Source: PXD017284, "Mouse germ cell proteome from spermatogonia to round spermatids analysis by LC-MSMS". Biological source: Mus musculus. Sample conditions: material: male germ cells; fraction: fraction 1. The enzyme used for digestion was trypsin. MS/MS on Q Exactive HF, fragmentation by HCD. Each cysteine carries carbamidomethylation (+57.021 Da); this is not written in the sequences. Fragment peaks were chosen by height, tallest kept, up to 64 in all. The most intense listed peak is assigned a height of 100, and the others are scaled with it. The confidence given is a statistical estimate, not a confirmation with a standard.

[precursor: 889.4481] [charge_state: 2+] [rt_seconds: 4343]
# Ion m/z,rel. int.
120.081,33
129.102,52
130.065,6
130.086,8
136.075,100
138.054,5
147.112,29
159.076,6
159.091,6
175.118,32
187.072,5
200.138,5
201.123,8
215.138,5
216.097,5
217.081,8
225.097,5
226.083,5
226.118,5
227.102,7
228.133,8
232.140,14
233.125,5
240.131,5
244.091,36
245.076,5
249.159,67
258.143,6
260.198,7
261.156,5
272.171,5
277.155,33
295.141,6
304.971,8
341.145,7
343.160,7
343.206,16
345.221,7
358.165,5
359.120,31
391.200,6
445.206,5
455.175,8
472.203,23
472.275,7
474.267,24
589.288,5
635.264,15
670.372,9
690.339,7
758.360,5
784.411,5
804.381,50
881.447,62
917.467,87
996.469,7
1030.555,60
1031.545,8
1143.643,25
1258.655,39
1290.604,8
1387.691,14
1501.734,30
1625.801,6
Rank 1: YINEN[+0.9840]LIINTDELGR
Chance of being right: 99%
Not ruled out: nothing close
Molecular formula: C77H124N20O28
Precursor error: -4.4 ppm
Intensity explained: 66%
Cleavages seen: 13 of 14
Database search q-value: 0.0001
Species: Mus musculus
Neutral mass: 1776.882 Da
Residues the ladder does not order: Y1-I2
Labelled peaks: 175.12 = y1 +R; 232.14 = y2 +G; 345.22 = y3 +L; 474.27 = y4 +E; 589.29 = y5 +D; 690.34 = y6 +T; 804.38 = y7 +N; 917.47 = y8 +I; 1030.56 = y9 +I; 1143.64 = y10 +L; 1258.66 = y11 +N[+0.9840]; 1387.69 = y12 +E; 1501.73 = y13 +N; 277.16 = b2 +YI; 391.20 = b3 +N; 635.26 = b5 +EN[+0.9840]; 249.16 = a2; 200.14 = IN-CO internal; 216.10 = NT internal; 217.08 = TD internal; 226.08 = NE-H2O internal; 228.13 = IN internal; 244.09 = NE internal; 245.08 = EN[+0.9840] internal; 359.12 = NEN[+0.9840] internal; 472.20 = INEN[+0.9840] internal; 136.08 = immonium Y